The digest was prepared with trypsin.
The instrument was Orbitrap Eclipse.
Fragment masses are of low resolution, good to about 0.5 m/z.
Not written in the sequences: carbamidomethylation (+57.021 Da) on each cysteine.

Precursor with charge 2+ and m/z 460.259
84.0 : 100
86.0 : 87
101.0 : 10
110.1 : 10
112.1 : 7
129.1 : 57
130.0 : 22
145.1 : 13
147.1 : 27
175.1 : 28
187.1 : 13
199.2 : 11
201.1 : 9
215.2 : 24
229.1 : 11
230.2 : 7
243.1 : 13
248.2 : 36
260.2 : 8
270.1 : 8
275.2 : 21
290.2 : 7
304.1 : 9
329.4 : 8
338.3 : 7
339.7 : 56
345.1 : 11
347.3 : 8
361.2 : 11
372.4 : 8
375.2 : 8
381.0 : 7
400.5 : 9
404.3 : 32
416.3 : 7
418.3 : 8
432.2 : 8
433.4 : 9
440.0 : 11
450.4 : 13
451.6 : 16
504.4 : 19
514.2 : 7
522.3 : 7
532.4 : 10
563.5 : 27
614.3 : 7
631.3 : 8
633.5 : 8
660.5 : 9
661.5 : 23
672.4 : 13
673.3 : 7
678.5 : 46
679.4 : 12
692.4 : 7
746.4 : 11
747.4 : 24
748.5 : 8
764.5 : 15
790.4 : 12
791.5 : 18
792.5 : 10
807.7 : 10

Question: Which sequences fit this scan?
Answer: {"KVTSEDLK": "good"}

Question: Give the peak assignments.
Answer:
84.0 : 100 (?)
86.0 : 87 (L/I immonium)
101.0 : 10 (?)
110.1 : 10 (?)
112.1 : 7 (?)
129.1 : 57 (y1-H2O)
130.0 : 22 (?)
145.1 : 13 (?)
147.1 : 27 (y1)
175.1 : 28 (?)
187.1 : 13 (?)
199.2 : 11 (?)
201.1 : 9 (?)
215.2 : 24 (?)
229.1 : 11 (?)
230.2 : 7 (?)
243.1 : 13 (?)
248.2 : 36 (?)
260.2 : 8 (y2)
270.1 : 8 (?)
275.2 : 21 (?)
290.2 : 7 (?)
304.1 : 9 (?)
329.4 : 8 (b3)
338.3 : 7 (?)
339.7 : 56 (?)
345.1 : 11 (?)
347.3 : 8 (?)
361.2 : 11 (?)
372.4 : 8 (?)
375.2 : 8 (y3)
381.0 : 7 (?)
400.5 : 9 (?)
404.3 : 32 (?)
416.3 : 7 (b4)
418.3 : 8 (?)
432.2 : 8 (?)
433.4 : 9 (?)
440.0 : 11 (?)
450.4 : 13 (?)
451.6 : 16 (precursor-H2O(2+))
504.4 : 19 (y4)
514.2 : 7 (?)
522.3 : 7 (?)
532.4 : 10 (?)
563.5 : 27 (?)
614.3 : 7 (?)
631.3 : 8 (?)
633.5 : 8 (?)
660.5 : 9 (b6)
661.5 : 23 (?)
672.4 : 13 (?)
673.3 : 7 (?)
678.5 : 46 (?)
679.4 : 12 (?)
692.4 : 7 (y6)
746.4 : 11 (?)
747.4 : 24 (?)
748.5 : 8 (?)
764.5 : 15 (?)
790.4 : 12 (?)
791.5 : 18 (y7)
792.5 : 10 (y7 M+1)
807.7 : 10 (?)

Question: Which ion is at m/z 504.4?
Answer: mz=504.4; ion=y4; description=the last 4 residues (EDLK), charge 1+

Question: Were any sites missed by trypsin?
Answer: Yes: after K1 (1 in all).

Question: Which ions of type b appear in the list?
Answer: b3, b4 and b6.

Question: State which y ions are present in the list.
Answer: y1, y2, y3, y4, y6 and y7.